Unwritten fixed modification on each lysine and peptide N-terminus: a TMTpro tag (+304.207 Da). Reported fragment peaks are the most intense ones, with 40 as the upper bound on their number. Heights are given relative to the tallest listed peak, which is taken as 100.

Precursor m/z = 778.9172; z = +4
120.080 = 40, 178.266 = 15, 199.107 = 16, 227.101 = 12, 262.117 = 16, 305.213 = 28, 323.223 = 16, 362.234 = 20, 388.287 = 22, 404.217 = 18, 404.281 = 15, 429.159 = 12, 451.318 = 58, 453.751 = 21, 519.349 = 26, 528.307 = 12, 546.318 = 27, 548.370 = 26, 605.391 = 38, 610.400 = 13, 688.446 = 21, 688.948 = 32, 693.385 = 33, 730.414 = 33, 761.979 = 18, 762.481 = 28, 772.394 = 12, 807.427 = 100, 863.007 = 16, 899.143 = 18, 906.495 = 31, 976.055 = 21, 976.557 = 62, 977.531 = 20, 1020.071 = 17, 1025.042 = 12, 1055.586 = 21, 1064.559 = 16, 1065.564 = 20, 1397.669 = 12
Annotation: 451.318 = y(1), 548.370 = y(2), 605.391 = y(3), 519.349 = y(4)^2, 1025.042 = y(13)^2, 362.234 = b(1), 546.318 = b(3), 693.385 = b(4), 807.427 = b(5), 906.495 = b(6), 977.531 = b(7), 1064.559 = b(8), 610.400 = y(6)-H3PO4^2, 688.446 = y(8)-H3PO4^2, 761.979 = y(9)-H3PO4^2, 863.007 = y(11)-H3PO4^2, 976.055 = y(13)-H3PO4^2, 528.307 = b(3)-H2O, 199.107 = PE-CO internal, 227.101 = PE internal, 262.117 = FN internal, 429.159 = PESD internal, 120.080 = imm. F, 305.213 = intact tag, 688.948 = y(8)-H3PO4^2+i, 762.481 = y(9)-H3PO4^2+i, 1065.564 = b(8)+i
Matches:
#1 GPSFNVASPESDFGVS[Phospho]LKGPK, 95%
PTMs: phosphorylation on S16; Formula: C119[13C]21H222N27[15N]6O43P; Calculated monoisotopic mass: 3111.6464 Da; Intensity explained: 72%; Bond coverage: 11 of 20; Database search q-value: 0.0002; Measured neutral mass: 3111.640 Da

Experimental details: Sample conditions: fraction: 1. The peptides result from digestion with trypsin. Fragmented using HCD.